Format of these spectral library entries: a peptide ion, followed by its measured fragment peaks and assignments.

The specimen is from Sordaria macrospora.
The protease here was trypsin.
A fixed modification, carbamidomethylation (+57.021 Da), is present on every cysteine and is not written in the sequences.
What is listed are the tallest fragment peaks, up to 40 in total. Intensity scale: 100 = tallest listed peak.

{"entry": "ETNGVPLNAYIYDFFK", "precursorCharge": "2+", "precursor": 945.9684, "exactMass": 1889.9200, "ions": [[1391.702, 100, "y11 isotope"], [1390.699, 79, "y11"], [384.150, 45, "b4-H2O"], [402.162, 19, "b4"], [719.339, 16, "y5"], [473.235, 16, "a5"], [438.199, 15], [327.131, 12, "b3-H2O"], [396.224, 12, "int PLNA"], [559.288, 11, "int PLNAY"], [832.423, 11, "y6"], [325.186, 10, "int PLN"], [1180.561, 10, "y9"], [456.210, 10], [672.369, 10, "int PLNAYI"], [995.486, 9, "y7"], [257.088, 9], [271.140, 8, "int NGV"], [950.461, 8], [172.072, 7, "int NG"], [455.225, 7], [556.275, 6, "y4"], [1067.528, 6], [183.149, 6, "int PL-CO"], [213.086, 6, "b2-H2O"], [483.219, 6, "b5-H2O"], [285.145, 6], [441.248, 6, "y3"], [531.293, 5], [356.158, 5], [327.168, 5], [486.221, 5], [484.205, 5, "b5-NH3"], [501.231, 5, "b5"], [1098.548, 5], [1146.629, 5], [1294.652, 5], [226.119, 5], [273.118, 4, "int TNG"], [211.144, 4, "int PL"]]}
Chance of being right: 99%